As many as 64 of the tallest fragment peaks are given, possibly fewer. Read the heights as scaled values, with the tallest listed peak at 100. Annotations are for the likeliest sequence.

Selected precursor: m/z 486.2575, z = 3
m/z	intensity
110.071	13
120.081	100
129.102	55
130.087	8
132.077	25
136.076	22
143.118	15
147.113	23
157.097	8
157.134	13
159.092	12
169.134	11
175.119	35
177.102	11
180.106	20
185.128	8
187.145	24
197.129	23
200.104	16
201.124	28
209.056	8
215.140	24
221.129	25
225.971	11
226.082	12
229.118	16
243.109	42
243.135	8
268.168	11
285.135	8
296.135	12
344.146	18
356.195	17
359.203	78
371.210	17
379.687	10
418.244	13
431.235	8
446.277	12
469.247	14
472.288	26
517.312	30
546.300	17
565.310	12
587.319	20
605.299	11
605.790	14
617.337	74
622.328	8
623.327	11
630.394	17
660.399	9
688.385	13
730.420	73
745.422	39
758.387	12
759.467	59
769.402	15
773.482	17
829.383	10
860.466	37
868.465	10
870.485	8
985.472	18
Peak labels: 175.119 y1 | 359.203 y3 | 180.106 y3^2 | 472.288 y4 | 587.319 y5 | 157.097 b2 | 565.310 b5 | 622.328 b6 | 769.402 b7 | 985.472 b9 | 129.102 a2 | 110.071 H immonium | 120.081 F immonium
Peptide candidates:
* GVTH[+57.0215]IGFTDLPSR, 60%
Observed mass: 1455.751 Da

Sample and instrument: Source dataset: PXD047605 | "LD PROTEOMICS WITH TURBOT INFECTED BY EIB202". Taxonomy: Scophthalmus maximus. The sample: material: liver lipid droplets; time: 48 hours post-injection; treatment: PBS injection (control). Peptides were generated by digestion with trypsin. Acquisition details: instrument Q Exactive HF, fragmentation HCD.